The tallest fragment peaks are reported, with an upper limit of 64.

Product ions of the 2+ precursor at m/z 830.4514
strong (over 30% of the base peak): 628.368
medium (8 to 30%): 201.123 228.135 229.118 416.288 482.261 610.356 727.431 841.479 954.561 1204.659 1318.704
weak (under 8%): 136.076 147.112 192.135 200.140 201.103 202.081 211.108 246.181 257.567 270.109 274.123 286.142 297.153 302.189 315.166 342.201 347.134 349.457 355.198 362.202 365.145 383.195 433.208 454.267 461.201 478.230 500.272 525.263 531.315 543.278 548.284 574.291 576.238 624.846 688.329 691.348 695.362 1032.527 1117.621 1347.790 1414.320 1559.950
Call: DIINSYINVPN(+0.98)GLVK [0.99]
Modifications: deamidation on N11 | Calculated mass: 1658.8879 Da | Precursor mass error: +0.2 ppm | Matched intensity: 88% | Backbone bonds with an ion: 12 of 14 | Precursor neutral mass: 1658.888 Da | Stretches of unproven order: D1-I2, G12-L13
Peak identities:
147.112 → y1 +K
246.181 → y2 +V
416.288 → y4 +GL
531.315 → y5 +N(+0.98)
628.368 → y6 +P
727.431 → y7 +V
841.479 → y8 +N
954.561 → y9 +I
1117.621 → y10 +Y
1204.659 → y11 +S
1318.704 → y12 +N
229.118 → b2 +DI
342.201 → b3 +I
543.278 → b5 +NS
1032.527 → b9
211.108 → b2-H2O
525.263 → b5-H2O
688.329 → b6-H2O
201.123 → a2
200.140 → int. IN-CO
202.081 → int. NS
228.135 → int. IN
270.109 → int. PN(+0.98)G
286.142 → int. N(+0.98)GL
297.153 → int. INS-H2O
315.166 → int. INS
347.134 → int. NSY-H2O
365.145 → int. NSY
383.195 → int. PN(+0.98)GL
478.230 → int. INSY
482.261 → int. PN(+0.98)GLV
136.076 → Y immonium

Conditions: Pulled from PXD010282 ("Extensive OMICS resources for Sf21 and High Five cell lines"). The study covers Spodoptera frugiperda and Trichoplusia ni. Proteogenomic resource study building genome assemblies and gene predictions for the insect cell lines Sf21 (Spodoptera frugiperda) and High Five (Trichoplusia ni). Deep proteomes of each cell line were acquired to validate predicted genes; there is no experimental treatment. Conditions of this sample: strain: High Five; material: cells; extract: tryptic peptides, high pH reversed-phase prefractionated; method: MaxQuant Andromeda peak list, HCD FTMS. Digestion of the proteins employed trypsin. Multiply charged fragments may be listed at their singly charged m/z, since the data were charge-deconvoluted.